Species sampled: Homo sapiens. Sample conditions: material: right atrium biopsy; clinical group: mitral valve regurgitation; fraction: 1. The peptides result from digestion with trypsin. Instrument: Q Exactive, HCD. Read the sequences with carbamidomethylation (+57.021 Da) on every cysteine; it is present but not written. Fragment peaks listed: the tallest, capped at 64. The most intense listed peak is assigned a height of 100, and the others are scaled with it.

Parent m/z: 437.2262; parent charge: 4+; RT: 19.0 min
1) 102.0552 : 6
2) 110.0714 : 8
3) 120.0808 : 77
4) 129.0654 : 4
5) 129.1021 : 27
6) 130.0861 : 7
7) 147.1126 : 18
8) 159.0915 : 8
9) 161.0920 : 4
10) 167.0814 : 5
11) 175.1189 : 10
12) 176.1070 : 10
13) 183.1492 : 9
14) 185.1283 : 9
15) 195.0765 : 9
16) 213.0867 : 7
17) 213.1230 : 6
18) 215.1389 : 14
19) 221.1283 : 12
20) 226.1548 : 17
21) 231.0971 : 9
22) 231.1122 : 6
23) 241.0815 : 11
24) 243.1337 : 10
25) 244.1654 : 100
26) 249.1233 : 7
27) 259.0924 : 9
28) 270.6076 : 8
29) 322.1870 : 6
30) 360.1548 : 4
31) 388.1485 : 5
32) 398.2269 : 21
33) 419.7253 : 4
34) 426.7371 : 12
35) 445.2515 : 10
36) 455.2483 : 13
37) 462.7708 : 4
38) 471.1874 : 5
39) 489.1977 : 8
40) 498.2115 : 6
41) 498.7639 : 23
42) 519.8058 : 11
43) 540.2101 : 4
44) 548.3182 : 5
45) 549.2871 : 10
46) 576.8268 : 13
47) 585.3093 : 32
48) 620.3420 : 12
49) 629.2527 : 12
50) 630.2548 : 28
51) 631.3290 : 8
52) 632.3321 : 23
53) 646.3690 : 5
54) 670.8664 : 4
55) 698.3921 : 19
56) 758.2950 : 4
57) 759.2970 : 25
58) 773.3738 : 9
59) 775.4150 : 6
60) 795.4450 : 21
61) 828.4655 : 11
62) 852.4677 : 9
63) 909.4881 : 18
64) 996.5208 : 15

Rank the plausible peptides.
EEFTSGGPLGQKRDPK
Match confidence: 99%

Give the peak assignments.
102.0552 [a1], 120.0808 [immonium F], 129.1021 [y1-H2O], 130.0861 [y1-NH3], 147.1126 [y1], 226.1548 [y2-H2O], 231.0971 [a2], 241.0815 [b2-H2O], 244.1654 [y2], 259.0924 [b2], 388.1485 [b3-H2O], 462.7708 [y8-NH3^2+], 489.1977 [b4-H2O], 519.8058 [y9^2+], 548.3182 [y10^2+], 576.8268 [y11^2+], 620.3420 [y12^2+], 670.8664 [y13^2+], 828.4655 [y7]

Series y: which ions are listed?
y1, y2, y7, y9, y10, y11, y12 and y13.

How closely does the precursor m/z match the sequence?
Error in ppm: +0.7 (calculated m/z 437.2259).

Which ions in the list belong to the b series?
b2.